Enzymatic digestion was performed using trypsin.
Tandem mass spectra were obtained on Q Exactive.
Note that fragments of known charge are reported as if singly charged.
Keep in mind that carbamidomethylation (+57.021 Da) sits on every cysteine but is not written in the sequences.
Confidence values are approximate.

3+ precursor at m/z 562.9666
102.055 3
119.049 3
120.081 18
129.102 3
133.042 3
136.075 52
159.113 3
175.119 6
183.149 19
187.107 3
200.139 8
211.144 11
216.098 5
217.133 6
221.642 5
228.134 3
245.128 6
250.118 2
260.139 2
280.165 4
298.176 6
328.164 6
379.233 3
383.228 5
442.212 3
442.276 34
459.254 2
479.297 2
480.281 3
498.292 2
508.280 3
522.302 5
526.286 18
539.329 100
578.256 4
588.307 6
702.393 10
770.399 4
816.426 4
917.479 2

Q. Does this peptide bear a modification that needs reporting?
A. No, none to report.

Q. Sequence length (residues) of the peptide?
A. Peptide length = 15 residues.

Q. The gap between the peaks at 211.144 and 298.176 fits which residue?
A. The distance between the peaks is 87.032, which fits the residue mass of serine (S), 87.032.

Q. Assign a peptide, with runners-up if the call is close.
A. PLSVEPFTNYPPLGR
How sure: 0.99
Also possible: none

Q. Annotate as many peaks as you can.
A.
Imm-E 102.055
Imm-F 120.081
Imm-Y 136.075
internal SV-CO 159.113
y1 175.119
a2 183.149
internal SV 187.107
b2 211.144
internal TN 216.098
internal PF-CO 217.133
y4^2 221.642
internal PF 245.128
b3-H2O 280.165
b3 298.176
b4-H2O 379.233
y4 442.276
a5 498.292
b5-H2O 508.280
y5-NH3 522.302
b5 526.286
y5 539.329
y6 702.393
b7 770.399
y7 816.426
y8 917.479